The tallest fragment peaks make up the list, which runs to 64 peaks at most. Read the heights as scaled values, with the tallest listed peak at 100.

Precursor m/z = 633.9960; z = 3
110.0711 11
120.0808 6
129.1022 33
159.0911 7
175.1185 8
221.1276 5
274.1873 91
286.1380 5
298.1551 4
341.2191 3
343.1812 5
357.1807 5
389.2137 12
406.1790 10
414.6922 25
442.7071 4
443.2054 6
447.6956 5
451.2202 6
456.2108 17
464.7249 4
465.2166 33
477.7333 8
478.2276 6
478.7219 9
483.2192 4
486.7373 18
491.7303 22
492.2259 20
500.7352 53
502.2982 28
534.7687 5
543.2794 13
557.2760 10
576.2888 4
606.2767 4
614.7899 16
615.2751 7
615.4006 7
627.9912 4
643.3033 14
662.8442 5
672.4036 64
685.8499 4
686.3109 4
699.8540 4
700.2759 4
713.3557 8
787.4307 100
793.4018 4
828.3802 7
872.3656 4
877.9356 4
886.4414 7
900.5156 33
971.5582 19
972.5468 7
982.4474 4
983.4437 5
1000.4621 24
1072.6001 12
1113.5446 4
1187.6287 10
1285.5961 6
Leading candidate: KWNFHDTAIDGILDVR (99%)
Modifications: none; Organism: Akkermansia muciniphila; Precursor neutral mass: 1898.966 Da; Residues the ladder does not order: N3-F4
Assignments: 175.1185 = y1 | 274.1873 = y2 | 389.2137 = y3 | 502.2982 = y4 | 672.4036 = y6 | 787.4307 = y7 | 900.5156 = y8 | 971.5582 = y9 | 1072.6001 = y10 | 1187.6287 = y11 | 662.8442 = y12(2+) | 793.4018 = y14(2+) | 886.4414 = y15(2+) | 576.2888 = b4 | 713.3557 = b5 | 357.1807 = b5(2+) | 828.3802 = b6 | 414.6922 = b6(2+) | 465.2166 = b7(2+) | 1000.4621 = b8 | 500.7352 = b8(2+) | 1113.5446 = b9 | 557.2760 = b9(2+) | 614.7899 = b10(2+) | 1285.5961 = b11 | 643.3033 = b11(2+) | 877.9356 = y15-17(2+) | 298.1551 = b2-17 | 406.1790 = b6-17(2+) | 456.2108 = b7-18(2+) | 982.4474 = b8-18 | 983.4437 = b8-17 | 491.7303 = b8-18(2+) | 492.2259 = b8-17(2+) | 606.2767 = b10-17(2+) | 627.9912 = precursor-18(3+) | 286.1380 = internal-IDG | 110.0711 = immonium H | 120.0808 = immonium F | 159.0911 = immonium W

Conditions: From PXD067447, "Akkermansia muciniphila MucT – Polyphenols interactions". The material is from Akkermansia muciniphila ATCC BAA-835. Sample conditions: strain: MucT (ATCC BAA-835); material: cells; medium: basal medium; treatment: vehicle control; time: 21 h. The digestion used trypsin. Instrument: Orbitrap Exploris 480; fragmentation: HCD.